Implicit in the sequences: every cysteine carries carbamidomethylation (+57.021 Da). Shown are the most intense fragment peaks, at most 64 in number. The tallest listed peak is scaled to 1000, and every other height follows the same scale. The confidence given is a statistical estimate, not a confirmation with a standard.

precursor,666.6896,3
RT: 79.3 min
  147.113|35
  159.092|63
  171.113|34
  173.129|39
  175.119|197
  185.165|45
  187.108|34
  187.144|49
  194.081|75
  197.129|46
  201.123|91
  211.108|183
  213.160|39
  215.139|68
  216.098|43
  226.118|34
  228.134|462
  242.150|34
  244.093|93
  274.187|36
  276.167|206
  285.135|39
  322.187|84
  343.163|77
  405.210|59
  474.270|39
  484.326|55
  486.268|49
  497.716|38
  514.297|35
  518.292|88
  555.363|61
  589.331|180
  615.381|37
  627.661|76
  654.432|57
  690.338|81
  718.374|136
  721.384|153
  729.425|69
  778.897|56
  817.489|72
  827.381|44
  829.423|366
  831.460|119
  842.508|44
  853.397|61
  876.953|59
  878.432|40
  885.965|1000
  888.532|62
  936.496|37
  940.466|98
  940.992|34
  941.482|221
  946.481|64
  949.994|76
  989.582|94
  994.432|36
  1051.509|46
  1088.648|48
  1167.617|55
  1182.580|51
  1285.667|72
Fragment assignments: 175.12 [y1 +R], 276.17 [y2 +T], 405.21 [y3 +E], 518.29 [y4 +L], 589.33 [y5 +A], 718.37 [y6 +E], 831.46 [y7 +L], 946.48 [y8 +D], 1285.67 [y11 +PLE], 721.38 [y12++ +R], 778.90 [y13++ +D], 829.42 [y14++ +T], 885.97 [y15++ +L], 949.99 [y16++ +Q], 228.13 [b2 +VQ], 876.95 [y15-H2O++], 940.99 [y16-H2O++], 941.48 [y16-NH3++], 211.11 [b2-NH3], 187.14 [LT-CO internal], 197.13 [LT-H2O internal], 215.14 [LT internal], 242.15 [QL internal], 486.27 [LTDR internal]
Putative IDs:
1. VQLTDRPLEDLEALETR (confidence 99%)
Mods: none; Formula: C85H144N24O31; Monoisotopic mass: 1997.0429 Da; Explained intensity: 64%; Bond coverage: 14 of 16; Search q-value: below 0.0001; Source protein: non-specific serine/threonine protein kinase (MXAN_4557, Q1D3P8); Precursor neutral mass: 1997.047 Da

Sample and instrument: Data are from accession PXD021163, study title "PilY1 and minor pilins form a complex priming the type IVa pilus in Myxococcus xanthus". The analysed material came from Myxococcus xanthus DK 1622. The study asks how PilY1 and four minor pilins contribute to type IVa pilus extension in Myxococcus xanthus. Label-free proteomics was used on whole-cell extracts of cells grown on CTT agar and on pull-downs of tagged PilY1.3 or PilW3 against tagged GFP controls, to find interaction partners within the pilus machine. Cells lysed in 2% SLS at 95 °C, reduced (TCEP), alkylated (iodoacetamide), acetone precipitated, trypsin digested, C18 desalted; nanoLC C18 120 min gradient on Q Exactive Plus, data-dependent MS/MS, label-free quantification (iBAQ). Conditions of this sample: strain: DK1622 derivative. Digest: trypsin.